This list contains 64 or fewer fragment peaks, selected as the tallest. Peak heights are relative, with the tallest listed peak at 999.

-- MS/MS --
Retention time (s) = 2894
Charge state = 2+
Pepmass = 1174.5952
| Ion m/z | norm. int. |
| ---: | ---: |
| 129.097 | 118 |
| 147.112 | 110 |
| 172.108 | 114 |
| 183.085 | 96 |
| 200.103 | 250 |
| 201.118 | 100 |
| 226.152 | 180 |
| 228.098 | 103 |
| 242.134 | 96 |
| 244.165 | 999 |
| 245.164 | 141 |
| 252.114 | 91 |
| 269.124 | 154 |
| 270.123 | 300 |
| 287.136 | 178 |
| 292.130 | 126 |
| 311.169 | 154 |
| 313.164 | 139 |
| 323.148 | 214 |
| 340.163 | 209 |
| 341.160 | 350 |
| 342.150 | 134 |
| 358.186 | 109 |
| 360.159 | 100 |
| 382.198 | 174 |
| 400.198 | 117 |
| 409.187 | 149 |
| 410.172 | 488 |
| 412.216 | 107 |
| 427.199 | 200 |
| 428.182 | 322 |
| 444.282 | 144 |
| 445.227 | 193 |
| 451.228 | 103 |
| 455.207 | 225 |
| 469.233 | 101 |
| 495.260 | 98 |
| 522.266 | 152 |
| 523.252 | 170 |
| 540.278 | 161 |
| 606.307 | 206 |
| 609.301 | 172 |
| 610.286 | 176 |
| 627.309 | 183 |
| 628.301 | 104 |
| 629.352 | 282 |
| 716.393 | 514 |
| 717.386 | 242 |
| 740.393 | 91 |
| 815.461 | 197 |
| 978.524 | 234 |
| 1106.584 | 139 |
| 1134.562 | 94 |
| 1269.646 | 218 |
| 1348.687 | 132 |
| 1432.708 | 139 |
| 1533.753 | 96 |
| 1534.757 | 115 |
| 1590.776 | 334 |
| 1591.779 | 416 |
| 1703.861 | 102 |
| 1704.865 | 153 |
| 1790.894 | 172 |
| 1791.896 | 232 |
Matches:
1. QASASLSLGTYYQYVSGQSIPK | 99%
Elemental formula: C105H162N26O35
Mass error: +2.7 ppm
Matched intensity: 54%
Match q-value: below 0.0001
Neutral mass: 2347.176 Da
Marked peaks: y1 (147.112); y2 (244.165); y4 (444.282); y7 (716.393); y8 (815.461); y9 (978.524); y10 (1106.584); y11 (1269.646); y12 (1432.708); y13 (1533.753); y14 (1590.776); y15 (1703.861); y16 (1790.894); b2 (200.103); b3 (287.136); b3-H2O (269.124); b4-H2O (340.163); b6-H2O (540.278); b7-H2O (627.309); b8-H2O (740.393); a2 (172.108); internal YQ (292.130); internal TYY-H2O (410.172); internal TYY (428.182); y13 13C (1534.757); y14 13C (1591.779); y15 13C (1704.865); y16 13C (1791.896)

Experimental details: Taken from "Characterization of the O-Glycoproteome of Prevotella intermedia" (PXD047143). Species: Prevotella intermedia ATCC 25611 = DSM 20706. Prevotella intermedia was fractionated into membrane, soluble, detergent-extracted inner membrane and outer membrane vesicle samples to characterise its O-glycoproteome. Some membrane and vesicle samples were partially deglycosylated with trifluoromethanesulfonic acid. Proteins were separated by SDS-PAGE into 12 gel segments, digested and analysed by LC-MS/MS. Conditions of this sample: strain: ATCC 25611. The enzyme used for digestion was trypsin. What were the spectra measured on? Orbitrap Fusion Lumos.